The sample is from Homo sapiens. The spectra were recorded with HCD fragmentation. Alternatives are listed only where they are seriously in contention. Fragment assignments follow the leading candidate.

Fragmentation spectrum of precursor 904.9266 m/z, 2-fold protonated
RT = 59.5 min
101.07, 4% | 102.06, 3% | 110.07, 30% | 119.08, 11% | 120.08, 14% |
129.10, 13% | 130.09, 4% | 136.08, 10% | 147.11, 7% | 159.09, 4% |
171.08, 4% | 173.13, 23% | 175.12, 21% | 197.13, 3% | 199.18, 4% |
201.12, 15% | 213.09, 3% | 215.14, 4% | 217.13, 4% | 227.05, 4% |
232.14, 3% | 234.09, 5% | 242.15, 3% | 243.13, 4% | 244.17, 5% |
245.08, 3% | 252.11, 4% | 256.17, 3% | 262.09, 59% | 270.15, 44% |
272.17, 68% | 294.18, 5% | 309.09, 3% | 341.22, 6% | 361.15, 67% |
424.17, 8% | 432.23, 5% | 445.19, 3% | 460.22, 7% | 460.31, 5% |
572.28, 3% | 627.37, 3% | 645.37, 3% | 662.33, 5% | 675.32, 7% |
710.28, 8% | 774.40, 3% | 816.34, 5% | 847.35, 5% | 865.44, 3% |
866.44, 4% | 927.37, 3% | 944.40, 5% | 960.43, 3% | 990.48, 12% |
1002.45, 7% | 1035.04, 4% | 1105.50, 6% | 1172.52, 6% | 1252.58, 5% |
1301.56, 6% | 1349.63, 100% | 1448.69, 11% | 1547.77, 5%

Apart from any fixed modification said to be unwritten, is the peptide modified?
Yes, carbamidomethylation on C2.

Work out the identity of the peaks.
y11+ 1349.63
b3+ 361.15
b2+ 262.09
y1+ 175.12
immonium F 120.08
y8+ 990.48
y12+ 1448.69
b4+ 460.22
y11++ 675.32
y9+ 1105.50
a2+ 234.09
y13+ 1547.77
y10+ 1252.58
a4+ 432.23
IE-CO internal 215.14
IE internal 243.13
immonium E 102.06
y6+ 774.40
VP internal 197.13

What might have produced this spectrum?
#1 TC[Carbamidomethyl]VVPFDSEEEVIER (0.99)